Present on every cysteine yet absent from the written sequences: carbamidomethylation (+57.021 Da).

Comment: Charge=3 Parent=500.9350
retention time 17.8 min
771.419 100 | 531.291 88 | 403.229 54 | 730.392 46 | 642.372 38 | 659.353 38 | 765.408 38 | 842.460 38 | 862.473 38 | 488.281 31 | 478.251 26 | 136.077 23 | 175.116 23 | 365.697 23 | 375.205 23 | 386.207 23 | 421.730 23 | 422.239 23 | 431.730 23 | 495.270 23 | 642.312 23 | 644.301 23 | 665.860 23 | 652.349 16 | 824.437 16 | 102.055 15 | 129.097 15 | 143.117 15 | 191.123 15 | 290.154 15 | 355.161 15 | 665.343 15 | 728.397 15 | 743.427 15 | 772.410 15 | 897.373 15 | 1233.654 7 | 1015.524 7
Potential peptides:
- AFRLPGEAQQIDR	99%
Mods: none; Formula: C65H105N21O20; Precursor mass error: -0.9 ppm; Explained intensity: 59%; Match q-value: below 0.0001; Order not fixed by the main ion series: A1-G6, I11-D12
Fragment assignments:
175.116  y1
403.229  y3
531.291  y4
659.353  y5
730.392  y6
365.697  y6^2
642.372  b6
771.419  b7
386.207  b7^2
842.460  b8
421.730  b8^2
642.312  y5-17
824.437  b8-18
743.427  a7
495.270  p-17^3
355.161  internal-PGEA
102.055  imm E

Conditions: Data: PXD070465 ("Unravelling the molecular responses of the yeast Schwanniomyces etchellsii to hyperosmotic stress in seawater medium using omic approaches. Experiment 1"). Recorded for this sample: organism: Schwanniomyces etchellsii; strain: CECT 11406; material: yeast cells. Protein digestion was performed with trypsin. Acquisition was done on TripleTOF 6600+.